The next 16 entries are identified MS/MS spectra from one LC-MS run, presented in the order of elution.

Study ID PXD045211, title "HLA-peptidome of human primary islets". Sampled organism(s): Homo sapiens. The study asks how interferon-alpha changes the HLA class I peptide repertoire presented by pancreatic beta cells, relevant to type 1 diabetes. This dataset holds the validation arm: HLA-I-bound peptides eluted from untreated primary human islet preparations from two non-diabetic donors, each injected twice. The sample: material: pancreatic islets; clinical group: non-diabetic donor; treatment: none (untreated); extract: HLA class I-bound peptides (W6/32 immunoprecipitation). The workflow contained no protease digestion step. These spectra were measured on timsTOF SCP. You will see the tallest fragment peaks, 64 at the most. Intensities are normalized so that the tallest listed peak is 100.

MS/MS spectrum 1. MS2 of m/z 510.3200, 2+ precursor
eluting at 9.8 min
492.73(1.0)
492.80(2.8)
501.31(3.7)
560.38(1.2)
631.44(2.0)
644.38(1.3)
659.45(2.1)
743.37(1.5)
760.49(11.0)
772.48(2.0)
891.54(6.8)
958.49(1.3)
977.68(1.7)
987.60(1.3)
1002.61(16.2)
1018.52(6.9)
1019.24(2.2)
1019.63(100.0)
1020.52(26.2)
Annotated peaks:
- precursor-H2O 2+, 501.31
- y5, 560.38
- b6, 644.38
- y6, 659.45
- y7, 760.49
- b7, 772.48
- y8, 891.54
- precursor, 1019.63
Possible sequences:
- KMTVALKTK (prob. 90%)

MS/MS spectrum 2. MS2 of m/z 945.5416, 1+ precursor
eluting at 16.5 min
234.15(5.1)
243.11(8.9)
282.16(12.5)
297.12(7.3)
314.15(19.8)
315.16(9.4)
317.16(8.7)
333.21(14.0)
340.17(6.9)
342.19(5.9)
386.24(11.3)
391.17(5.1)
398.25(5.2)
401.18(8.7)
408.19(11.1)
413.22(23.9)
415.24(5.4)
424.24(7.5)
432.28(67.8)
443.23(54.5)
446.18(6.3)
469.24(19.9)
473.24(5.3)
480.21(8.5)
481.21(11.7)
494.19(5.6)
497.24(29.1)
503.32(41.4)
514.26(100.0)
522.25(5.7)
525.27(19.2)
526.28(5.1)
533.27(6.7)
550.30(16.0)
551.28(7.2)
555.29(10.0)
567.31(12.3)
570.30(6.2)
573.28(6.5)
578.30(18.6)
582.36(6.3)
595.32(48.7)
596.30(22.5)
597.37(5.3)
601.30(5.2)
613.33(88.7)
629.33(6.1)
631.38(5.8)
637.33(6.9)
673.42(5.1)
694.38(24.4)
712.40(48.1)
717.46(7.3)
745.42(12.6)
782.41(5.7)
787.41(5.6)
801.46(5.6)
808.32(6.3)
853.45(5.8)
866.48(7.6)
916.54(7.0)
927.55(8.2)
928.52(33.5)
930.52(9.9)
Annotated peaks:
- y2, 234.15
- internal NQ, 243.11
- internal NQA, 314.15
- y3, 333.21
- internal NQAV, 413.22
- y4, 432.28
- b4, 443.23
- b5-NH3, 497.24
- y5, 503.32
- b5, 514.26
- b6-H2O, 595.32
- b6-NH3, 596.30
- b6, 613.33
- y6, 631.38
- b7, 712.40
- y7, 745.42
- b8-NH3, 782.41
Possible sequences:
- SLNQAVVSK (prob. 99%)

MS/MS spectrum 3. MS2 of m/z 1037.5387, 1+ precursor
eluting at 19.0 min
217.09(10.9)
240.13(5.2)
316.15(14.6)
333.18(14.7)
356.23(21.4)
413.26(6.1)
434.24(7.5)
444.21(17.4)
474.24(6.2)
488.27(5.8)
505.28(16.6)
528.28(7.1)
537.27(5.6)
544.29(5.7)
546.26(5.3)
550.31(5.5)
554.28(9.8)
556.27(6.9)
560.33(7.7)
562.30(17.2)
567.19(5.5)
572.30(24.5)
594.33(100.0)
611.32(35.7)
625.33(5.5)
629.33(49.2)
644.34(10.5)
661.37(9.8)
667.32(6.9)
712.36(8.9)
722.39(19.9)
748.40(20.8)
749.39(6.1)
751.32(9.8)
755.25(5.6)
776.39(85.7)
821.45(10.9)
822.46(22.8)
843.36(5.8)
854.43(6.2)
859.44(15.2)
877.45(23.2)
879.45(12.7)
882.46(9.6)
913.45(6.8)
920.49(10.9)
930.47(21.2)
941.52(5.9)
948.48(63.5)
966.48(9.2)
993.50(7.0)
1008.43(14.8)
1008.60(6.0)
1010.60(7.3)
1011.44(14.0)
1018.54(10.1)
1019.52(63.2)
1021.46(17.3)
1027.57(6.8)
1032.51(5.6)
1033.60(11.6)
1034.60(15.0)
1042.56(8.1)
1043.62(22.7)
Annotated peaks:
- b2, 217.09
- b3, 316.15
- internal VQK, 356.23
- internal KGFT, 434.24
- b4, 444.21
- b5-H2O, 554.28
- b5, 572.30
- y6, 594.33
- b6-H2O, 611.32
- b6, 629.33
- y7, 722.39
- a7, 748.40
- b7, 776.39
- y8, 821.45
- b8-H2O, 859.44
- b8, 877.45
- a9, 920.49
- b9-H2O, 930.47
- b9, 948.48
- precursor-H2O, 1019.52
Possible sequences:
- SEVQKGFTAA (prob. 99%)

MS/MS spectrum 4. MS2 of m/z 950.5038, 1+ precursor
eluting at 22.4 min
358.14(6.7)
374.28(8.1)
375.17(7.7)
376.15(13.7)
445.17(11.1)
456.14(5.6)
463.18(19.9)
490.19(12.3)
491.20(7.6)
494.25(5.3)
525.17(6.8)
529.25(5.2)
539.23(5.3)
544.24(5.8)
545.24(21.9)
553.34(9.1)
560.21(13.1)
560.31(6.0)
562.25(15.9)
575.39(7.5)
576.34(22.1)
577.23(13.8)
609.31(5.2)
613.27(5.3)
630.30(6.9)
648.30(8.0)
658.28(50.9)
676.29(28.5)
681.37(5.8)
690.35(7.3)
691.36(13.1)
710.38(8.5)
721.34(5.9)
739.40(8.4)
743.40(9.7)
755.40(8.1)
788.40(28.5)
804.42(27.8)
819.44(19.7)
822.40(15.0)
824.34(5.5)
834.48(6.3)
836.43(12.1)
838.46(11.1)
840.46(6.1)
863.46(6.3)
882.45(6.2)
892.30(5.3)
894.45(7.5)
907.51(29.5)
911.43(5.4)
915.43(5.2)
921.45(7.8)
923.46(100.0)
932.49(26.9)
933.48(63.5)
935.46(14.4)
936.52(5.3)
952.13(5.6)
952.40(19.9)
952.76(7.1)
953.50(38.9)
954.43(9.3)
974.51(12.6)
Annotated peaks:
- y3, 374.28
- b3, 375.17
- internal PYD, 376.15
- internal PYDS, 463.18
- b4, 490.19
- b4 13C, 491.20
- b5-NH3, 560.21
- internal PYDSV, 562.25
- y5, 576.34
- b5, 577.23
- a6, 648.30
- b6-H2O, 658.28
- b6, 676.29
- internal PYDSVK, 690.35
- y6, 739.40
- b7, 804.42
- y7-NH3, 819.44
- y7, 836.43
- precursor-H2O, 932.49
- precursor-NH3, 933.48
Possible sequences:
- NPYDSVKK (prob. 99%)

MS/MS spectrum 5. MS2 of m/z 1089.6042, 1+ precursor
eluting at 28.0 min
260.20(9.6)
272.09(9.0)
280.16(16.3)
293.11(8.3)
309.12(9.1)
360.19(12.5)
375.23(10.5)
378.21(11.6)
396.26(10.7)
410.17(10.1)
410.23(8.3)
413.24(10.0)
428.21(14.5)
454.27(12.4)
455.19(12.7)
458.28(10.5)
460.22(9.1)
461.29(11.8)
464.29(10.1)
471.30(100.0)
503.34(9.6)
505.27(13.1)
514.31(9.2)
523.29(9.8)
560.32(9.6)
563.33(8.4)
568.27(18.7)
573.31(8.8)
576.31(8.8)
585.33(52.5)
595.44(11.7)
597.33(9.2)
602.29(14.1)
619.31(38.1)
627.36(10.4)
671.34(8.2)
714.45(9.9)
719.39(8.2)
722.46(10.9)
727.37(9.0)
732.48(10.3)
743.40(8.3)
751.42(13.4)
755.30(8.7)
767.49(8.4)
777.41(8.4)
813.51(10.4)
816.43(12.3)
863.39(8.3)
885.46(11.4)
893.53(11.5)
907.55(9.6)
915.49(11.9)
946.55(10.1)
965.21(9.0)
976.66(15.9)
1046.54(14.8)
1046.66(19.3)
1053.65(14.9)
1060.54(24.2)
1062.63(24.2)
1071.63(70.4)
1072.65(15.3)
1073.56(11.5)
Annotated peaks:
- y2, 260.20
- y4-NH3, 454.27
- internal ENPN, 455.19
- y4, 471.30
- b4, 505.27
- y5, 585.33
- b5-NH3, 602.29
- b5, 619.31
- precursor-H2O, 1071.63
- precursor-H2O 13C, 1072.65
Possible sequences:
- VLYENPNLK (prob. 90%)

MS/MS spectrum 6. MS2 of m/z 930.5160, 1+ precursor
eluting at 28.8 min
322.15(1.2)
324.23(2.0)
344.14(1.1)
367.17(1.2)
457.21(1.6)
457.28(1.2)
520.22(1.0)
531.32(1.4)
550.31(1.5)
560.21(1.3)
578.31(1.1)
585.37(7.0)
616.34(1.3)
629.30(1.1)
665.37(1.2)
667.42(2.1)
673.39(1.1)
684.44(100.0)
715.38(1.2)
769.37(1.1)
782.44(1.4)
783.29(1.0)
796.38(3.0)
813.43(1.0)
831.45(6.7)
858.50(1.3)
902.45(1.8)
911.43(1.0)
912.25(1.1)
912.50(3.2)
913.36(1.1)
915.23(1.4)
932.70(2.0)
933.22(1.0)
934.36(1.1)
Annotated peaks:
- internal PII, 324.23
- b3, 344.14
- b4, 457.21
- y4-NH3, 457.28
- y6-NH3, 667.42
- y6, 684.44
- y7-NH3, 782.44
- b7-NH3, 796.38
- b7, 813.43
- precursor-H2O, 912.50
Possible sequences:
- MDPIISRV (prob. 98%)

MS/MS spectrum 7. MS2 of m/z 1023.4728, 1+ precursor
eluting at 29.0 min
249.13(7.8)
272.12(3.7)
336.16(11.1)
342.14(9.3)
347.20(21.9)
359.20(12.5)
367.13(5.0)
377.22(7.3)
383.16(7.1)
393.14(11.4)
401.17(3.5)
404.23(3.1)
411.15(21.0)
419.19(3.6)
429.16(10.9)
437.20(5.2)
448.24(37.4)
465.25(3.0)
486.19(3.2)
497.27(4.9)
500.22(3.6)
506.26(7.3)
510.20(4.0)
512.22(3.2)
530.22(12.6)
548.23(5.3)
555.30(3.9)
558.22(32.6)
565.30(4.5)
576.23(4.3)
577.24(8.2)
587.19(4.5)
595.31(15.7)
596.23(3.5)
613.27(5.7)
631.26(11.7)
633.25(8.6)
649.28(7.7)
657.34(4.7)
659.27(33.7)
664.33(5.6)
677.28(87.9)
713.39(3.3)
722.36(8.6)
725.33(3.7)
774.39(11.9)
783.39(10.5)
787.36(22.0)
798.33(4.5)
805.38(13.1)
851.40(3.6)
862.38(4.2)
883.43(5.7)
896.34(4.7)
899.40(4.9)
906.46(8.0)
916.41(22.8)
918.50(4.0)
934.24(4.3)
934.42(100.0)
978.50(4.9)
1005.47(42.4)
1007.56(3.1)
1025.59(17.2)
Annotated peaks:
- internal FT, 249.13
- internal TSF, 336.16
- b3, 342.14
- y3, 347.20
- internal TKE, 359.20
- internal FTK, 377.22
- a4, 401.17
- b4-H2O, 411.15
- b4, 429.16
- internal TSFT, 437.20
- y4, 448.24
- internal FTKE, 506.26
- a5, 548.23
- b5-H2O, 558.22
- b5, 576.23
- y5, 595.31
- a6, 649.28
- b6-H2O, 659.27
- y6-H2O, 664.33
- b6, 677.28
- y7, 783.39
- b7-H2O, 787.36
- b7, 805.38
- b8-H2O, 916.41
- b8, 934.42
- precursor-H2O, 1005.47
Possible sequences:
- [Gln->pyro-Glu]-QETSFTKEA (prob. 99%)

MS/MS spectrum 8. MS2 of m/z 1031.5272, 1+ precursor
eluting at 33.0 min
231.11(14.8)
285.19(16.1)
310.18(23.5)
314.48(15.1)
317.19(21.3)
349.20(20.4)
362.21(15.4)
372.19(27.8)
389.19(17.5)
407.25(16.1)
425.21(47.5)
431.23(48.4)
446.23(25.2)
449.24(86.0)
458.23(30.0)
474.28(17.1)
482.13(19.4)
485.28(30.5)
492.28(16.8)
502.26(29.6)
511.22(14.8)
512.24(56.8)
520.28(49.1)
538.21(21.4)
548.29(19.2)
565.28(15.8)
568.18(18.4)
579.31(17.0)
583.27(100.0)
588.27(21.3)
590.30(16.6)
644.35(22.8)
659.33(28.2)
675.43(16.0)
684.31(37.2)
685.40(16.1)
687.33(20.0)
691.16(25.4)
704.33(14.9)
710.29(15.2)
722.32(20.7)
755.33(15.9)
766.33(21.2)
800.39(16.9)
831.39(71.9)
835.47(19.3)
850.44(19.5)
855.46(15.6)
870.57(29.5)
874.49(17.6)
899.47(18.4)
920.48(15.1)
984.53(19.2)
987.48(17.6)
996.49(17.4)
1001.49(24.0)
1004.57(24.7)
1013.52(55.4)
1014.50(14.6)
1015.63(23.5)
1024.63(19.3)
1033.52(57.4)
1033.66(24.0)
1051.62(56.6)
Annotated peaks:
- y2, 310.18
- internal LFT, 362.21
- y3, 425.21
- b4-H2O, 431.23
- b4, 449.24
- a5, 492.28
- b5-H2O, 502.26
- y4, 512.24
- b5, 520.28
- y5-H2O, 565.28
- y5, 583.27
- y6, 684.31
- b7-H2O, 704.33
- b7, 722.32
- y7, 831.39
- precursor-H2O, 1013.52
- precursor-NH3, 1014.50
Possible sequences:
- SLFTASDYK (prob. 99%)

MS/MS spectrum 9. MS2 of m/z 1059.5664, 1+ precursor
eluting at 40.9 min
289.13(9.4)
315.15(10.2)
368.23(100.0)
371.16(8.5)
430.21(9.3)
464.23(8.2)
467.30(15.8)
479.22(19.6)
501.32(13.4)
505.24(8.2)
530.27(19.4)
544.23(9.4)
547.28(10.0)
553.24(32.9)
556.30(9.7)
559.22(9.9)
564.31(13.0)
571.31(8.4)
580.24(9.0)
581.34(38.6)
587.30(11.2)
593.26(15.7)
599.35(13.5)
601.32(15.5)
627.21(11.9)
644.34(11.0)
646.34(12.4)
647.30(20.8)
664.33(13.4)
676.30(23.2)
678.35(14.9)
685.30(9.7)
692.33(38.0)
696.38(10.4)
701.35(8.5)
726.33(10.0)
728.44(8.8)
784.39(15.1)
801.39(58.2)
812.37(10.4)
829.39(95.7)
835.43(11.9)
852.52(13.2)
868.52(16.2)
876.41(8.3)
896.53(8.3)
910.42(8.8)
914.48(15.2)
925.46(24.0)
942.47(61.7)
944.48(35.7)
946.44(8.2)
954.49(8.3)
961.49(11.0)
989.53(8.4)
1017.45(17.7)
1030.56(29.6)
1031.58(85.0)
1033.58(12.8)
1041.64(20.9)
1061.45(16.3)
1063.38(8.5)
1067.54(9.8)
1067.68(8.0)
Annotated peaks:
- y3, 368.23
- y4, 467.30
- b4, 479.22
- y5-NH3, 564.31
- y5, 581.34
- b5, 593.26
- a6, 664.33
- y6-H2O, 678.35
- b6, 692.33
- y6, 696.38
- a7, 801.39
- b7-NH3, 812.37
- b7, 829.39
- a8, 914.48
- b8-NH3, 925.46
- b8, 942.47
Possible sequences:
- YLSDNVHLV (prob. 99%)

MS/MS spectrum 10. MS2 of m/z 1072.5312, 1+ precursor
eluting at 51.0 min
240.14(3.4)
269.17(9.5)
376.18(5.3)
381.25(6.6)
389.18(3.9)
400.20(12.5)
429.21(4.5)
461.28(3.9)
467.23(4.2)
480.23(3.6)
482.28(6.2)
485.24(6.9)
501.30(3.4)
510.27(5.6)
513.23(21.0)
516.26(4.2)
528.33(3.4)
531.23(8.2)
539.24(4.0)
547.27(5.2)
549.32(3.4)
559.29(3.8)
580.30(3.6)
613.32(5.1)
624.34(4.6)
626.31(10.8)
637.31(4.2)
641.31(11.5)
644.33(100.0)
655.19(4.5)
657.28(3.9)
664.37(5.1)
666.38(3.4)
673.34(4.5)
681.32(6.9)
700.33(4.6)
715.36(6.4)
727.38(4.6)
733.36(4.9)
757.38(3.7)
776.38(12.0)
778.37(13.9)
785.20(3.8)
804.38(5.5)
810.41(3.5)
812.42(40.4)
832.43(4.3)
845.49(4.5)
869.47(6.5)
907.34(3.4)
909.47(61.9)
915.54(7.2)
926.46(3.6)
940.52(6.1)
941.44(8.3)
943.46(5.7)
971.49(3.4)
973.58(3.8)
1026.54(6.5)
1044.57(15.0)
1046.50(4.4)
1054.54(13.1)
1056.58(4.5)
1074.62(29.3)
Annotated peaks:
- y2, 269.17
- y3, 400.20
- b4, 429.21
- internal PPAPF, 510.27
- internal PFMH, 513.23
- y4, 547.27
- internal PPAPFM, 641.31
- y5, 644.33
- b6, 673.34
- internal PAPFMH, 681.32
- y6, 715.36
- a7, 776.38
- b7, 804.38
- y7, 812.42
- y8, 909.47
- b8, 941.44
- precursor-H2O, 1054.54
Possible sequences:
- YPPAPFMHI (prob. 99%)

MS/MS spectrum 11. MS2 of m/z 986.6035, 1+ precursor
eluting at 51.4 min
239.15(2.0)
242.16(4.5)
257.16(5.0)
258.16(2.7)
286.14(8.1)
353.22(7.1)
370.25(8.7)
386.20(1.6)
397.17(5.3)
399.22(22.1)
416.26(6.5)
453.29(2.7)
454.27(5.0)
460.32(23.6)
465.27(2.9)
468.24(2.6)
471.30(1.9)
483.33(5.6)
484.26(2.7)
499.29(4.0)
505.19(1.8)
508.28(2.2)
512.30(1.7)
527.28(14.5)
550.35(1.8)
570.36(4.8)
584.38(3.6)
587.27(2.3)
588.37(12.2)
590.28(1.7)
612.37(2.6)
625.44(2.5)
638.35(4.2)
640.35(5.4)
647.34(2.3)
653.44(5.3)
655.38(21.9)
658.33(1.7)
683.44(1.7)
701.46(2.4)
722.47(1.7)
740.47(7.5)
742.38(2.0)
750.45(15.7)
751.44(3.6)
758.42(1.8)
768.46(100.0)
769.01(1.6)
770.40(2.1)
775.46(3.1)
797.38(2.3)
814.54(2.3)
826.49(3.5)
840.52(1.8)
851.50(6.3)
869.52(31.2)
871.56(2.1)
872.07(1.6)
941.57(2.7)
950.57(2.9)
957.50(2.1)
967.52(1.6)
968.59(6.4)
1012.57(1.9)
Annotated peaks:
- internal QK, 257.16
- b3, 286.14
- internal LQK, 370.25
- b4, 399.22
- y4, 460.32
- internal QKIT, 471.30
- internal LLQK, 483.33
- a5, 499.29
- b5, 527.28
- y5-H2O, 570.36
- y5, 588.37
- b6-NH3, 638.35
- b6, 655.38
- y6-H2O, 683.44
- y6, 701.46
- a7, 740.47
- b7-H2O, 750.45
- b7-NH3, 751.44
- b7, 768.46
- y7, 814.54
- b8-H2O, 851.50
- b8, 869.52
- y8, 871.56
- precursor-H2O, 968.59
Possible sequences:
- DGLLQKITV (prob. 99%)

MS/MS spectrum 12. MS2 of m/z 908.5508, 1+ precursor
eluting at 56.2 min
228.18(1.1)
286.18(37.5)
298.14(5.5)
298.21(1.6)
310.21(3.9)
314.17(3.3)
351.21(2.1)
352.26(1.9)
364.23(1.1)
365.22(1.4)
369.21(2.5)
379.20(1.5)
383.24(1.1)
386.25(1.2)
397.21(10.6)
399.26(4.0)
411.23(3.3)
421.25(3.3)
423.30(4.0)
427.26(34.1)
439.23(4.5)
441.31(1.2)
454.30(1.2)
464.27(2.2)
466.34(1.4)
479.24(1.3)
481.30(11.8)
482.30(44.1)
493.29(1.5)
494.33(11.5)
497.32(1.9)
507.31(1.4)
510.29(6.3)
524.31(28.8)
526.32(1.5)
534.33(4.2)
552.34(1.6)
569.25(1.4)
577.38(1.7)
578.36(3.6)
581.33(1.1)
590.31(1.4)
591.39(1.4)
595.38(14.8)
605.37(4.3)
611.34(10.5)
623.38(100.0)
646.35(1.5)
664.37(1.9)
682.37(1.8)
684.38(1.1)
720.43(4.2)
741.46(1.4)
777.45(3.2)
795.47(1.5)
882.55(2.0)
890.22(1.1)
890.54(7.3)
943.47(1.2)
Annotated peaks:
- y3, 286.18
- internal AEP, 298.14
- b3, 298.21
- internal LAE, 314.17
- internal PVPG, 351.21
- internal AEPV, 397.21
- a4, 399.26
- internal LAEP, 411.23
- b4, 427.26
- y5, 482.30
- b5, 524.31
- a6, 595.38
- b6-H2O, 605.37
- y6, 611.34
- b6, 623.38
- y7-H2O, 664.37
- y7, 682.37
- b7, 720.43
- b8, 777.45
- y8, 795.47
- precursor-H2O, 890.54
Possible sequences:
- LLAEPVPGI (prob. 99%)

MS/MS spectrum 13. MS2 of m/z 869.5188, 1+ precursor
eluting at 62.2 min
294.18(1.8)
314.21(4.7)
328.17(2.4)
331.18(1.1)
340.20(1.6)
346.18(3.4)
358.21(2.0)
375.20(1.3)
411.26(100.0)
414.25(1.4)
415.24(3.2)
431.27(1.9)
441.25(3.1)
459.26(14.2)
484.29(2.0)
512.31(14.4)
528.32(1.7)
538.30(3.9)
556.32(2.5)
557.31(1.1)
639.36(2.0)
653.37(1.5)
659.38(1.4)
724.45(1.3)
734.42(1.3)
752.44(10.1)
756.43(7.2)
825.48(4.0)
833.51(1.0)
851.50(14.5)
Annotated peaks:
- internal PPV, 294.18
- y3, 314.21
- internal PFT-H2O, 328.17
- internal PFT, 346.18
- b3, 358.21
- y4, 411.26
- a4, 431.27
- b4-H2O, 441.25
- b4, 459.26
- y5, 512.31
- a5, 528.32
- b5-H2O, 538.30
- b5, 556.32
- b5 13C, 557.31
- internal PFTPPV, 639.36
- b6, 653.37
- y6, 659.38
- a7, 724.45
- b7-H2O, 734.42
- b7, 752.44
- y7, 756.43
- precursor-H2O, 851.50
Possible sequences:
- LPFTPPVV (prob. 99%)

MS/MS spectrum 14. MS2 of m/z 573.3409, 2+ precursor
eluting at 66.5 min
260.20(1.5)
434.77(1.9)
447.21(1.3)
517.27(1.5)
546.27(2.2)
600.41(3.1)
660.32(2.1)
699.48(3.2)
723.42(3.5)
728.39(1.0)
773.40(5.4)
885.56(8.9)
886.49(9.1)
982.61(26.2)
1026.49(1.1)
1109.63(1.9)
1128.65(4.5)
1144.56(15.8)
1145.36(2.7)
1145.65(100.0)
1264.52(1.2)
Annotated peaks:
- y2, 260.20
- y7-NH3 2+, 434.77
- b3, 447.21
- b4, 546.27
- y5, 600.41
- b5, 660.32
- y6, 699.48
- internal PWVNIL, 723.42
- b6, 773.40
- y7, 885.56
- b7, 886.49
- y8, 982.61
Possible sequences:
- YPWVNILKI (prob. 99%)

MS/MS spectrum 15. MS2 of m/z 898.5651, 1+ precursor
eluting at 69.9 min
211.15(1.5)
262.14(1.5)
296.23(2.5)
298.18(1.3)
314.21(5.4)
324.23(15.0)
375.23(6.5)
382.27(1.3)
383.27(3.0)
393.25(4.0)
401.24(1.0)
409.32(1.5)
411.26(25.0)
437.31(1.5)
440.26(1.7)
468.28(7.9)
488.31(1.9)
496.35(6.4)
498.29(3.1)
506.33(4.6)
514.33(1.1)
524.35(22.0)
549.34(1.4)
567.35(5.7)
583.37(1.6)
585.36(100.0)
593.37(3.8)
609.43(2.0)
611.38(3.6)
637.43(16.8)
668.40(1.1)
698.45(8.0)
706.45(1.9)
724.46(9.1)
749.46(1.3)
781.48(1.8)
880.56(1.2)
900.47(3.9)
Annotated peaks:
- internal IP, 211.15
- y3, 262.14
- b3, 314.21
- internal LIP, 324.23
- y4, 375.23
- a4, 383.27
- b4-H2O, 393.25
- b4, 411.26
- internal LIPI, 437.31
- internal PIISG, 468.28
- y5, 488.31
- a5, 496.35
- b5-H2O, 506.33
- b5, 524.35
- y6-H2O, 567.35
- y6, 585.36
- a6, 609.43
- b6, 637.43
- y7, 698.45
- b7-H2O, 706.45
- b7, 724.46
- b8, 781.48
- precursor-H2O, 880.56
Possible sequences:
- SLIPIISGV (prob. 99%)

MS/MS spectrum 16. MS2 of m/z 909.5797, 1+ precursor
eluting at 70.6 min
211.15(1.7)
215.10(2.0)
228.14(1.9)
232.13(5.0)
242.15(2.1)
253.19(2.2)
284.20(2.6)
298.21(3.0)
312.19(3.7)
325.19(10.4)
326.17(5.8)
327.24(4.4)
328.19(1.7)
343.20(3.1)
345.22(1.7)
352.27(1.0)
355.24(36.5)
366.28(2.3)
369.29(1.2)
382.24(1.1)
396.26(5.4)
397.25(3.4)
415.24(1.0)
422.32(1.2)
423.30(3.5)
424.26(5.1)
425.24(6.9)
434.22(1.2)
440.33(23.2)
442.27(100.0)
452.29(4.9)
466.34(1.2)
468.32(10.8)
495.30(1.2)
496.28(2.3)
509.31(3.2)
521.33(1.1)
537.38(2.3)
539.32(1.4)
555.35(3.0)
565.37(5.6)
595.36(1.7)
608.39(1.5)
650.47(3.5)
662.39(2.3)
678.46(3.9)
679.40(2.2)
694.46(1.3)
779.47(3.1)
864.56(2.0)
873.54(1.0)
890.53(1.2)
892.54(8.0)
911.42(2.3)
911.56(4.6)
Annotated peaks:
- internal IP, 211.15
- internal LN, 228.14
- y2, 232.13
- internal LLG, 284.20
- b3, 298.21
- internal PLN, 325.19
- a4, 327.24
- y3, 345.22
- b4, 355.24
- y4-H2O, 424.26
- y4-NH3, 425.24
- a5, 440.33
- y4, 442.27
- b5, 468.32
- a6, 537.38
- y5, 555.35
- b6, 565.37
- y6-NH3, 595.36
- a7, 650.47
- b7, 678.46
Possible sequences:
- ALLGIPLNV (prob. 99%)